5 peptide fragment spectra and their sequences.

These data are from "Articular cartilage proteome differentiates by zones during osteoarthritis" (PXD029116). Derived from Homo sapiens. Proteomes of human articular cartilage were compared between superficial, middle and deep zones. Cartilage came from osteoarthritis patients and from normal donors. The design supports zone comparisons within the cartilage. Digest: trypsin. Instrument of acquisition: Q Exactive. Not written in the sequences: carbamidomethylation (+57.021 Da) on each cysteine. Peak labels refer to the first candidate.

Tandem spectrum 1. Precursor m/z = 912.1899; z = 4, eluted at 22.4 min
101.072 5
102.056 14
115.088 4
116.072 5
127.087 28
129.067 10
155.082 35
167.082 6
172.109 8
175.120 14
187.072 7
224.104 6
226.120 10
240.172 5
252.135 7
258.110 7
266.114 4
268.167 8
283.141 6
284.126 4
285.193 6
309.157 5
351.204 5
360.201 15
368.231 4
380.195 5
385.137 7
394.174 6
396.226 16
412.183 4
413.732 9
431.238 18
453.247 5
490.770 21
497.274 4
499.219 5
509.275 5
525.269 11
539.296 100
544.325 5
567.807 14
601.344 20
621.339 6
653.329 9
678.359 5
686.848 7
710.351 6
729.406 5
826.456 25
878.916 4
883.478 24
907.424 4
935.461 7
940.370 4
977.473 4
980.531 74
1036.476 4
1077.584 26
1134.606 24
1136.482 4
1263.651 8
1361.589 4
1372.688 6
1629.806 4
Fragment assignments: y1+ 175.120, y3+ 360.201, y4+ 431.238, y5+ 544.325, y6+ 601.344, y7+ 729.406, y8+ 826.456, y8++ 413.732, y9+ 883.478, y10+ 980.531, y10++ 490.770, y11+ 1077.584, y11++ 539.296, y12+ 1134.606, y12++ 567.807, y13+ 1263.651, b2+ 129.067, b3+ 258.110, b5+ 412.183, b6+ 525.269, b7+ 653.329, b8+ 710.351, b11+ 935.461, b18+ 1629.806, b5-H2O+ 394.174, a2+ 101.072, a6+ 497.274, PG-CO internal 127.087, PG internal 155.082, GE internal 187.072, PQ internal 226.120, GPP internal 252.135, GEP-H2O internal 266.114, PGL internal 268.167, QGP internal 283.141, GEP internal 284.126, GPPG internal 309.157, PGPQ internal 380.195, PGDD internal 385.137, PGLQ internal 396.226, PGLQG internal 453.247, PSGAEG internal 499.219, PPGEK internal 509.275, Imm-E 102.056
Leading candidate: AGEPGLQGPAGPPGEKGEPGDDGPSGAEGPPGPQGLAGQR
Estimated confidence: 99%
Modified residues: none
Theoretical neutral mass: 3644.7091 Da
Precursor error: +5.9 ppm
Share of listed intensity explained: 86%
Cleavages seen: 20 of 39
Source protein: Collagen alpha-1(II) chain (COL2A1, P02458)
Precursor neutral mass: 3644.730 Da

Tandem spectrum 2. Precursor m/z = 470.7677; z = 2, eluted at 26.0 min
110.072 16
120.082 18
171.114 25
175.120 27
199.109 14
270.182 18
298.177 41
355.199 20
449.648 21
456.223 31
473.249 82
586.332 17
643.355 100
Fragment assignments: y1+ 175.120, y6+ 586.332, y7+ 643.355, b3+ 298.177, b4+ 355.199, a3+ 270.182, GL internal 171.114
Leading candidate: LSPGPGSGLR
Estimated confidence: 90%
Modified residues: none
Theoretical neutral mass: 939.5138 Da
Precursor error: +7.5 ppm
Share of listed intensity explained: 58%
Cleavages seen: 3 of 9
Source protein: Astrotactin-2 (ASTN2, O75129)
Precursor neutral mass: 939.521 Da

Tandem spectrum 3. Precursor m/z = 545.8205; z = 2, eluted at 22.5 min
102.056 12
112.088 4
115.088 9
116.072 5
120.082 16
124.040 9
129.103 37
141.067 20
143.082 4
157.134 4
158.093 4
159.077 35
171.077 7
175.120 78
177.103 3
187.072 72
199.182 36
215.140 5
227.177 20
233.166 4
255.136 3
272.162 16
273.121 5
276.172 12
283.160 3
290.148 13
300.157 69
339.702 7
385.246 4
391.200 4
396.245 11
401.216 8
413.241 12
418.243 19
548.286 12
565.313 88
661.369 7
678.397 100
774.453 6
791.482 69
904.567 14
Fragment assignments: y1+ 175.120, y2+ 290.148, y3+ 418.243, y4+ 565.313, y4++ 283.160, y5+ 678.397, y5++ 339.702, y6+ 791.482, y6++ 396.245, y7+ 904.567, b2+ 187.072, b3+ 300.157, b4+ 413.241, y1-NH3+ 158.093, y2-NH3+ 273.121, y3-NH3+ 401.216, y4-NH3+ 548.286, y5-NH3+ 661.369, y6-NH3+ 774.453, a2+ 159.077, a3+ 272.162, a4+ 385.246, IL-CO internal 199.182, IL internal 227.177, FK internal 276.172, FKD internal 391.200, Imm-E 102.056, Imm-R-NH3 112.088, Imm-F 120.082
Leading candidate: GEILIFKDR
Estimated confidence: 99%
Modified residues: none
Theoretical neutral mass: 1089.6182 Da
Precursor error: +7.5 ppm
Share of listed intensity explained: 87%
Cleavages seen: 7 of 8
Source protein: Stromelysin-1 (MMP3, P08254)
Precursor neutral mass: 1089.626 Da

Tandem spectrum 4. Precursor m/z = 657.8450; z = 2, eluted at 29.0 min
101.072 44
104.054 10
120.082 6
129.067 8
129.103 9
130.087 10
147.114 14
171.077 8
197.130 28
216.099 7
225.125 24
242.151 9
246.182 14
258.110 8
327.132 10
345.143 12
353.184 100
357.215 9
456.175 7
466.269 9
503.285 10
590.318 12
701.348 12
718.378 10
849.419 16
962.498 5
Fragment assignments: y1+ 147.114, y7+ 849.419, y8+ 962.498, b2+ 225.125, b3+ 353.184, b4+ 466.269, y1-H2O+ 129.103, y1-NH3+ 130.087, a2+ 197.130, LQ internal 242.151, Imm-Q 101.072
Leading candidate: [-17.0265]-QLQINVDCTLK
Estimated confidence: 90%
Modified residues: cyclisation to pyroglutamate on the N-terminus
Theoretical neutral mass: 1313.6649 Da
Precursor error: +8.0 ppm
Share of listed intensity explained: 66%
Cleavages seen: 4 of 10
Source protein: TGF-beta-activated kinase 1 and MAP3K7-binding protein 3 (TAB3, Q8N5C8)
Precursor neutral mass: 1313.675 Da

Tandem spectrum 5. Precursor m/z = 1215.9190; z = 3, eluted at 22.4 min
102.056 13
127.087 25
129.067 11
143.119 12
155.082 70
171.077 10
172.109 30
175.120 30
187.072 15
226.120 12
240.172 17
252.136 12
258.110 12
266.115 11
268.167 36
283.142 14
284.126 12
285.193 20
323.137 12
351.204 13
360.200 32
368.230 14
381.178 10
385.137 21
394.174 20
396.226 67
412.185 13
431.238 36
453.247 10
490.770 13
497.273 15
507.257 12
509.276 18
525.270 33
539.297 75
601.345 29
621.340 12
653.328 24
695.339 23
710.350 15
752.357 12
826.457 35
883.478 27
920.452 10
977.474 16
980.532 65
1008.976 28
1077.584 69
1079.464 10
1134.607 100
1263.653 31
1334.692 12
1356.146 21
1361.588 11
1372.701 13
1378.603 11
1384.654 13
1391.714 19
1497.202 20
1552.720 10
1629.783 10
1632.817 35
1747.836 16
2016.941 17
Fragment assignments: y1+ 175.120, y3+ 360.200, y4+ 431.238, y6+ 601.345, y8+ 826.457, y9+ 883.478, y10+ 980.532, y10++ 490.770, y11+ 1077.584, y11++ 539.297, y12+ 1134.607, y13+ 1263.653, y14+ 1334.692, y15+ 1391.714, y18+ 1632.817, y19+ 1747.836, y22+ 2016.941, y22++ 1008.976, y29++ 1356.146, y30++ 1384.654, y33++ 1497.202, b2+ 129.067, b3+ 258.110, b5+ 412.185, b6+ 525.270, b7+ 653.328, b8+ 710.350, b18+ 1629.783, y34-NH3++ 1552.720, b5-H2O+ 394.174, b6-H2O+ 507.257, a6+ 497.273, PG-CO internal 127.087, PG internal 155.082, GE internal 187.072, PQ internal 226.120, GPP internal 252.136, GEP-H2O internal 266.115, PGL internal 268.167, QGP internal 283.142, GEP internal 284.126, PPGE internal 381.178, PGDD internal 385.137, PGLQ internal 396.226, PGLQG internal 453.247, PPGEK internal 509.276, Imm-E 102.056
Leading candidate: AGEPGLQGPAGPPGEKGEPGDDGPSGAEGPPGPQGLAGQR
Estimated confidence: 99%
Modified residues: none
Theoretical neutral mass: 3644.7091 Da
Precursor error: +7.1 ppm
Share of listed intensity explained: 83%
Cleavages seen: 23 of 39
Source protein: Collagen alpha-1(II) chain (COL2A1, P02458)
Precursor neutral mass: 3644.735 Da